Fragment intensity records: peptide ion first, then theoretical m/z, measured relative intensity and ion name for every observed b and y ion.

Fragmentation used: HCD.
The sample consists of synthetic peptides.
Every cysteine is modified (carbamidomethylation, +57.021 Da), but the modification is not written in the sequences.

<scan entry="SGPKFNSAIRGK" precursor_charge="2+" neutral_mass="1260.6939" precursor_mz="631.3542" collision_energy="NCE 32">
<Mz>147.113 242.114 360.235 510.801 517.277 529.791 559.327 587.838 745.432 892.500 1020.595</Mz>
<h>148 72 93 99 141 123 487 166 628 1000 175</h>
<annotation>"y1+" "b3+" "y3+" "y9++" "b5+" "b10++" "y10++" "y11++" "y7+" "y8+" "y9+"</annotation>
</scan>

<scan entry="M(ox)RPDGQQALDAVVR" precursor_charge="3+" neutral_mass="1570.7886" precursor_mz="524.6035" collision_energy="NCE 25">
<Mz>175.119 274.187 280.164 304.144 336.706 351.155 372.224 373.256 415.185 436.253 444.293 450.703 507.245 516.224 559.320 564.759 573.245 600.277 634.833 649.812 672.404 699.346 701.304 712.884 743.441 829.362 871.500 900.399 1013.483</Mz>
<h>52 67 13 66 76 322 20 127 750 58 312 725 116 80 1000 92 81 40 24 13 816 5 320 4 518 100 116 194 6</h>
<annotation>"y1+" "y2+" "y5++" "b2+" "y6++" "b6++" "y7++" "y3+" "b7++" "y8++" "y4+" "b8++" "b9++" "b4+" "y5+" "b10++" "b5+" "b11++" "y12++" "b12++" "y6+" "b13++" "b6+" "y13++" "y7+" "b7+" "y8+" "b8+" "b9+"</annotation>
</scan>

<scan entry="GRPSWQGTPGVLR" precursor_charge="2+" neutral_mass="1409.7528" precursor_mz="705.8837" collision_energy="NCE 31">
<Mz>175.119 214.130 288.203 398.215 435.714 444.293 512.752 541.346 562.286 584.294 599.322 618.828 642.393 699.415 712.353 769.374 827.473 870.422 1013.553 1024.496 1100.585 1123.564 1197.637 1236.648</Mz>
<h>832 799 81 34 44 25 67 302 60 53 570 22 42 422 93 44 228 315 135 123 92 203 1000 310</h>
<annotation>"y1+" "b2+" "y2+" "b4+" "b8++" "y4+" "b10++" "y5+" "b11++" "b5+" "y11++" "b12++" "y6+" "y7+" "b6+" "b7+" "y8+" "b8+" "y9+" "b10+" "y10+" "b11+" "y11+" "b12+"</annotation>
</scan>

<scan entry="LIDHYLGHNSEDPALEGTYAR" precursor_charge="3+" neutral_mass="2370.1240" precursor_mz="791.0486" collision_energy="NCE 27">
<Mz>175.119 489.256 532.270 546.770 567.289 575.786 640.307 696.331 697.820 746.347 781.865 809.415 812.430 865.411 946.942 949.489 977.505 1072.985 1092.532</Mz>
<h>50 283 272 86 316 125 162 298 1000 214 297 258 99 126 92 142 920 224 170</h>
<annotation>"y1+" "y9++" "b9++" "y10++" "y5+" "b10++" "b11++" "y6+" "b12++" "b13++" "b14++" "y7+" "b7+" "y16++" "y17++" "b8+" "y9+" "y19++" "y10+"</annotation>
</scan>

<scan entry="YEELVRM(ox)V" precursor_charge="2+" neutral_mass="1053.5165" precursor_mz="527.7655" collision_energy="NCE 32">
<Mz>118.086 265.122 293.113 317.191 395.708 421.223 422.156 446.234 520.291 535.240 633.375 762.418 790.409 891.460 937.445</Mz>
<h>28 1000 487 7 18 216 173 8 274 21 302 786 24 267 9</h>
<annotation>"y1+" "y2+" "b2+" "y5++" "b6++" "y3+" "b3+" "y7++" "y4+" "b4+" "y5+" "y6+" "b6+" "y7+" "b7+"</annotation>
</scan>

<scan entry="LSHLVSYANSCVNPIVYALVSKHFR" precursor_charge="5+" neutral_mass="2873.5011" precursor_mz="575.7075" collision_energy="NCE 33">
<Mz>175.119 201.123 294.174 322.187 337.690 338.182 374.214 387.224 443.767 451.266 459.246 477.282 479.285 493.259 536.775 550.335 560.817 587.341 610.351 637.367 666.324 666.893 674.373 715.419 772.441 773.442 800.430 821.975 871.467 886.526 957.563 1120.626 1219.695</Mz>
<h>235 244 80 164 80 228 64 132 113 185 193 220 220 114 162 197 497 139 836 200 134 112 509 1000 213 391 168 102 167 215 264 238 79</h>
<annotation>"y1+" "b2+" "y4++" "y2+" "y5++" "b3+" "y9+++" "y6++" "y7++" "b4+" "y3+" "y12+++" "y8++" "b9++" "b10++" "b5+" "y9++" "y4+" "y10++" "b6+" "b12++" "y11++" "y5+" "y12++" "y13++" "y6+" "b7+" "y14++" "b8+" "y7+" "y8+" "y9+" "y10+"</annotation>
</scan>

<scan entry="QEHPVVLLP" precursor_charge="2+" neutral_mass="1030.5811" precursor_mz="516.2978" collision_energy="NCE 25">
<Mz>116.071 229.155 345.682 458.766 690.357 803.441 916.525</Mz>
<h>847 294 158 193 194 831 1000</h>
<annotation>"y1+" "y2+" "b6++" "b8++" "b6+" "b7+" "b8+"</annotation>
</scan>

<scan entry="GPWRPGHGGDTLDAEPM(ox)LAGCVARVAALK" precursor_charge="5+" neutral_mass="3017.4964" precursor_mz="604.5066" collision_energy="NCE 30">
<Mz>147.113 155.081 260.197 331.234 410.245 423.212 449.546 451.723 473.225 491.607 497.262 509.236 522.803 558.321 559.760 614.863 616.302 673.815 688.381 709.334 736.907 773.855 788.395 801.429 1044.598 1115.635</Mz>
<h>99 86 40 17 11 15 26 8 16 1000 63 55 135 232 120 326 86 357 102 291 274 343 29 27 20 17</h>
<annotation>"y1+" "b2+" "y2+" "y3+" "y12+++" "b8++" "b13+++" "b9++" "b14+++" "y14+++" "b4+" "b10++" "y10++" "y11++" "b11++" "y12++" "b12++" "b13++" "y13++" "b14++" "y14++" "b15++" "b7+" "y15++" "y10+" "y11+"</annotation>
</scan>

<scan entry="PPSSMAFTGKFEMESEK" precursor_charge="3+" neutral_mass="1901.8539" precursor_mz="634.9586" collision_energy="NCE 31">
<Mz>147.113 195.113 276.155 282.145 363.187 369.177 450.194 492.230 500.217 542.753 576.281 593.276 623.271 640.803 666.811 702.329 718.323 752.313 767.849 811.365 819.371 854.881 876.392 899.382 903.408 1004.487 1084.498 1185.546 1332.614</Mz>
<h>393 87 64 37 195 34 26 78 79 69 72 141 240 61 68 100 223 248 87 201 127 382 103 605 1000 70 196 129 95</h>
<annotation>"y1+" "b2+" "y2+" "b3+" "y3+" "b4+" "y7++" "y4+" "b5+" "y9++" "b11++" "y10++" "y5+" "b12++" "y11++" "y12++" "b7+" "y6+" "y13++" "y14++" "b8+" "y15++" "b9+" "y7+" "y16++" "b10+" "y9+" "y10+" "y11+"</annotation>
</scan>

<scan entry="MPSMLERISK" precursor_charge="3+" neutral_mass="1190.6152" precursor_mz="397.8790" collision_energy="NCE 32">
<Mz>147.113 229.101 234.145 252.169 316.133 347.229 373.232 438.752 482.268 503.330 530.795 632.373 745.457 876.497 963.529</Mz>
<h>1000 22 175 33 183 56 182 235 647 225 530 496 820 557 952</h>
<annotation>"y1+" "b2+" "y2+" "y4++" "b3+" "y3+" "y6++" "y7++" "y8++" "y4+" "y9++" "y5+" "y6+" "y7+" "y8+"</annotation>
</scan>

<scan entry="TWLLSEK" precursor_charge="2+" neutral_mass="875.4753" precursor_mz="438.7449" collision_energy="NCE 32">
<Mz>147.113 276.155 288.134 363.187 388.221 401.218 476.271 589.356 601.334 775.435</Mz>
<h>195 146 489 632 13 32 428 1000 2 112</h>
<annotation>"y1+" "y2+" "b2+" "y3+" "y6++" "b3+" "y4+" "y5+" "b5+" "y6+"</annotation>
</scan>